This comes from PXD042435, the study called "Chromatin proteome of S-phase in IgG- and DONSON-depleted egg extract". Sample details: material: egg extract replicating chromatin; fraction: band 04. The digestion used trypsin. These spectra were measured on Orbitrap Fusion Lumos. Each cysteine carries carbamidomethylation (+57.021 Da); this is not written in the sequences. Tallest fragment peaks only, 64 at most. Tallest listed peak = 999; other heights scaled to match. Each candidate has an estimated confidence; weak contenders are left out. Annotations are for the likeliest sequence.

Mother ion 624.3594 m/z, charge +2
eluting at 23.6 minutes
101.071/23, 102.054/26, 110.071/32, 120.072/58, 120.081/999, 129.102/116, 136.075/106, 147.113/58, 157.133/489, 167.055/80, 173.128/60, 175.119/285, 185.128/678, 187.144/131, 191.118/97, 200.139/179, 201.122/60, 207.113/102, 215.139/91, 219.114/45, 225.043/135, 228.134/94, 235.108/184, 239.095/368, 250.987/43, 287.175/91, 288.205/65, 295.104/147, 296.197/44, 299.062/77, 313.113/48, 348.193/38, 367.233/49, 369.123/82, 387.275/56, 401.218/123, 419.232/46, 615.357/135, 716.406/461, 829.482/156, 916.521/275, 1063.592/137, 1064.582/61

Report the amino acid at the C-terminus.
R, that is, arginine.

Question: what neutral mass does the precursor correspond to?
Subtract 1.00728 from the m/z and multiply the result by 2: 1246.704 Da.

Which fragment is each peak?
175.119,y1 +R
288.205,y2 +I
387.275,y3 +V
615.357,y5 +NN
716.406,y6 +T
829.482,y7 +I
916.521,y8 +S
1063.592,y9 +F
185.128,b2 +LA
419.232,b4 +FS
401.218,b4-H2O
157.133,a2
173.128,int(SI-CO)
187.144,int(IT-CO)
191.118,int(AF-CO)
201.122,int(SI)
207.113,int(FS-CO)
215.139,int(IT)
219.114,int(AF)
235.108,int(FS)
348.193,int(FSI)
120.081,imm F

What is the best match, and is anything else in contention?
- LAFSITNNVIR, probability 99%

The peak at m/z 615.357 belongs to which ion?
m/z 615.357 corresponds to y5, i.e. the last 5 residues (NNVIR), charge 1+.

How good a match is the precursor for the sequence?
The calculated m/z comes out at 624.3590, for an error of +0.7 ppm.

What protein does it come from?
Nucleoporin NUP188 (nup188.S, A0A1L8F1N1), residues 810 to 820.